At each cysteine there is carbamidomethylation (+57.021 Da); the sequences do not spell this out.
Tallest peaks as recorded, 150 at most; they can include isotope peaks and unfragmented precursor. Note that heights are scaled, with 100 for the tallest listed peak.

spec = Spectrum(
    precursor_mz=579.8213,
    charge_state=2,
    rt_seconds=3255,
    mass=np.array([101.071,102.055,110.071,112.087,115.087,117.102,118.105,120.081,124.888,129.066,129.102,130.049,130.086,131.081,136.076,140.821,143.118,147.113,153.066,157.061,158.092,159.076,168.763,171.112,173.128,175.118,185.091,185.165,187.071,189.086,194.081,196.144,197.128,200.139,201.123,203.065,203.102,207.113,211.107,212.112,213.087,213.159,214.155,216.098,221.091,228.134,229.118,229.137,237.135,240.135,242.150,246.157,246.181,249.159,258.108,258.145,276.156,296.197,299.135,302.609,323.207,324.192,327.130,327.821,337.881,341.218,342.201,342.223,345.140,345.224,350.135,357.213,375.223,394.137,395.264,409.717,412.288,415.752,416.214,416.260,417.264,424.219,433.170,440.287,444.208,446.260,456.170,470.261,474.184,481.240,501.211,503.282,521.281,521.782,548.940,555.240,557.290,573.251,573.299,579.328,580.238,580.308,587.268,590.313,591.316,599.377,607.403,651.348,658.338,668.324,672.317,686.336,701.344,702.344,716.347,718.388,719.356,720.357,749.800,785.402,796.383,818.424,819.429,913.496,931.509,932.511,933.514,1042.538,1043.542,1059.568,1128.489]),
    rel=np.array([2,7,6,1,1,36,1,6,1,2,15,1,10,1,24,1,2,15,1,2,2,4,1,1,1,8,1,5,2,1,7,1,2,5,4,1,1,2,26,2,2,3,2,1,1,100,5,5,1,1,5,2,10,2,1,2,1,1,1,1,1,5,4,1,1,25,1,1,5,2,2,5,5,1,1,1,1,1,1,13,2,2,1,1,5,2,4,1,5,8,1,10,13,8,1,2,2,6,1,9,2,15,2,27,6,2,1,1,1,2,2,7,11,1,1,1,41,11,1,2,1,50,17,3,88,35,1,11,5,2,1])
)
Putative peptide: VQLVQ(deam)SGAEVK - 99%
Modified residues: deamidation on Q5
Formula: C50H87N13O18
Theoretical neutral mass: 1157.6292 Da
Error: -1.0 ppm
Intensity explained: 71%
Backbone bonds with an ion: 10 of 10
Observed mass: 1157.628 Da
Ions assigned:
101.071  immonium Q
102.055  immonium E
129.066  GA internal
129.102  y1-H2O
130.086  y1-NH3
147.113  y1
185.165  LV-CO internal
200.139  a2
201.123  VQ(deam)-CO internal
211.107  b2-NH3
212.112  b2-NH3 iso1
213.159  LV internal
214.155  QL-CO internal
216.098  SGA internal
228.134  b2
229.118  VQ(deam) internal
229.137  b2 iso1
242.150  QL internal
246.181  y2
258.108  GAE internal
323.207  b3-H2O
324.192  b3-NH3
341.218  b3
342.201  LVQ(deam) internal
342.223  b3 iso1
345.140  Q(deam)SGA internal
357.213  y3-H2O
375.223  y3
409.717  y8++
412.288  a4
440.287  b4
446.260  y4
470.261  QLVQ(deam) internal
503.282  y5
521.281  y10-H2O++
521.782  y10-H2O++ iso1
590.313  y6
591.316  y6 iso1
701.344  y7-H2O
702.344  y7-H2O iso1
719.356  y7
720.357  y7 iso1
818.424  y8
819.429  y8 iso1
913.496  y9-H2O
931.509  y9
932.511  y9 iso1
933.514  y9 iso2
1042.538  y10-NH3
1043.542  y10-NH3 iso1
1059.568  y10

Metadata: Sample origin: Homo sapiens. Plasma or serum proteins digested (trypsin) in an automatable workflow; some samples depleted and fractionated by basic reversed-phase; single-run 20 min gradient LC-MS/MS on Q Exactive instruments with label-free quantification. Fragmentation was done with HCD.